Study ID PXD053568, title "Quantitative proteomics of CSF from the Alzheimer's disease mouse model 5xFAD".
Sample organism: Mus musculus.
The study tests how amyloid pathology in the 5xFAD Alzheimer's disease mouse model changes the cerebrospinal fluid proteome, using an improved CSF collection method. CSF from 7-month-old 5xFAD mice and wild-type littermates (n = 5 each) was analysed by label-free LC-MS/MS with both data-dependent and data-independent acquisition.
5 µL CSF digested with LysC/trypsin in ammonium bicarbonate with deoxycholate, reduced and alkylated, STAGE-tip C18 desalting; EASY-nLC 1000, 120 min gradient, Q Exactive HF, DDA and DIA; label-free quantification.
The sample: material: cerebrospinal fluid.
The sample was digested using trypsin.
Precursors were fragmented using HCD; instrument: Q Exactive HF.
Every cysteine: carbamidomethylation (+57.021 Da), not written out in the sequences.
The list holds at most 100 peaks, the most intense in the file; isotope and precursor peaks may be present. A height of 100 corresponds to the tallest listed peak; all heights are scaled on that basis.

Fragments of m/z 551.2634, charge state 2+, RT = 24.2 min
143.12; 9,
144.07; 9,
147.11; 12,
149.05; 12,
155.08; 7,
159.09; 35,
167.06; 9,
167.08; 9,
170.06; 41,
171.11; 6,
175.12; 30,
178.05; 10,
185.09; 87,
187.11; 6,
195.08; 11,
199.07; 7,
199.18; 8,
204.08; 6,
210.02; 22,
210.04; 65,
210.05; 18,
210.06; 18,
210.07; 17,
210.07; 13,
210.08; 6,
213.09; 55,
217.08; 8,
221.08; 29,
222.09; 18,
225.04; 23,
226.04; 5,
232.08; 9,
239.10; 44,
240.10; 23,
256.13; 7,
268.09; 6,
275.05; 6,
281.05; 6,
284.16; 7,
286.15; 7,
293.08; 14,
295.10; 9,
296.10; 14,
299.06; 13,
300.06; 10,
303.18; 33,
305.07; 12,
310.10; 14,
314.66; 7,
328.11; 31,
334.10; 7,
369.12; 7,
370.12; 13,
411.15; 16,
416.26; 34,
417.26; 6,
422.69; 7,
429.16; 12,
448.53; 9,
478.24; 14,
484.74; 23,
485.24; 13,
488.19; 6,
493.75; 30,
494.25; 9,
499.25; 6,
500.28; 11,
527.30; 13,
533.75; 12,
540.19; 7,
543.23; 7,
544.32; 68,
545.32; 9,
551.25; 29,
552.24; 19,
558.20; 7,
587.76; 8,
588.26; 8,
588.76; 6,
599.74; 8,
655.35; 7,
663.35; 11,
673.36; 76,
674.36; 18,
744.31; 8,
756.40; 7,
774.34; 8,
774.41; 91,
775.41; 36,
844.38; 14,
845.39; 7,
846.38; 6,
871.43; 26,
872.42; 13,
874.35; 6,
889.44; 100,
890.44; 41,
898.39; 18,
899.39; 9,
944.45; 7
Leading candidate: DPDTEQLQR, probability 99%
Modifications: none | Chemical formula: C44H72N14O19 | Calculated monoisotopic mass: 1100.5098 Da | Error: +2.2 ppm | Share of listed intensity explained: 52% | Backbone bonds with an ion: 8 of 8 | Species: Mus musculus | Measured neutral mass: 1100.512 Da
Peak annotations: y7 at 889.44, y6 at 774.41, a2 at 185.09, y5 at 673.36, y4 at 544.32, b2 at 213.09, y7 13C at 890.44, y6 13C at 775.41, y3 at 416.26, y2 at 303.18, b3 at 328.11, y1 at 175.12, y8^2 at 493.75, y7-H2O at 871.43, y8-H2O^2 at 484.74, y5 13C at 674.36, b4-H2O at 411.15, b3-H2O at 310.10, y8-H2O^2 13C at 485.24, y7-NH3 at 872.42, y4-NH3 at 527.30, b4 at 429.16, b2-H2O at 195.08, y8^2 13C at 494.25, y4 13C at 545.32, internal DT at 217.08, y2-NH3 at 286.15, b5-H2O at 540.19, b5 at 558.20, internal DT-H2O at 199.07, y5-H2O at 655.35, y6-H2O at 756.40, internal EQLQ at 499.25, y3 13C at 417.26